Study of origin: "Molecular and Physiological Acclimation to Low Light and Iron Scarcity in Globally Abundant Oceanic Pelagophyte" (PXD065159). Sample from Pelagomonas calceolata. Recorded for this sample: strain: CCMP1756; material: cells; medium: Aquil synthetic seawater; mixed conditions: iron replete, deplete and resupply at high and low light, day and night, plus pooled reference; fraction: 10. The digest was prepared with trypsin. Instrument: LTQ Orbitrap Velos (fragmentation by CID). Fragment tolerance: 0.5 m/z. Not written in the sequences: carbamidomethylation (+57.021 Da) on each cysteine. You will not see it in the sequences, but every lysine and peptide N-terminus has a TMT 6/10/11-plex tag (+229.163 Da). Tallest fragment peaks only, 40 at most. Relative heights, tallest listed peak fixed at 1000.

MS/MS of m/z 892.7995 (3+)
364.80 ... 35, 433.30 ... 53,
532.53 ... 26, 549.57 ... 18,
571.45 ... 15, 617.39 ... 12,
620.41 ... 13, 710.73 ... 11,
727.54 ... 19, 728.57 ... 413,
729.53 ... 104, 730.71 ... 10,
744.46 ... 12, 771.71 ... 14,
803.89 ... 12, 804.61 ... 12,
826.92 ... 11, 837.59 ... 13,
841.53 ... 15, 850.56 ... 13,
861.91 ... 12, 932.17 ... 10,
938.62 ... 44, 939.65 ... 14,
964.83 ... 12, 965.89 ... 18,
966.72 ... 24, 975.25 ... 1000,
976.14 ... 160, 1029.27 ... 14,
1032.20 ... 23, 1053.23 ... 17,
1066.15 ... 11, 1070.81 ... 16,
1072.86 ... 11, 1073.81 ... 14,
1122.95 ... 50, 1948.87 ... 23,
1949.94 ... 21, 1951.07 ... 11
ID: GYVAGCTPQEQWDNIPVVGK
Confidence in the match: very likely
Lower-ranked matches: -
Formula: C114[13C]8H188N28[15N]2O35S; Calculated monoisotopic mass: 2675.3783 Da; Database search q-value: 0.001; Observed mass: 2675.377 Da
Annotation: 433.30 is y2+ | 532.53 is y3+ | 728.57 is y5+ | 364.80 is y5++ | 1948.87 is b15+ | 975.25 is b15++ | 1122.95 is b18++ | 729.53 is y5+ M+1 | 1949.94 is b15+ M+1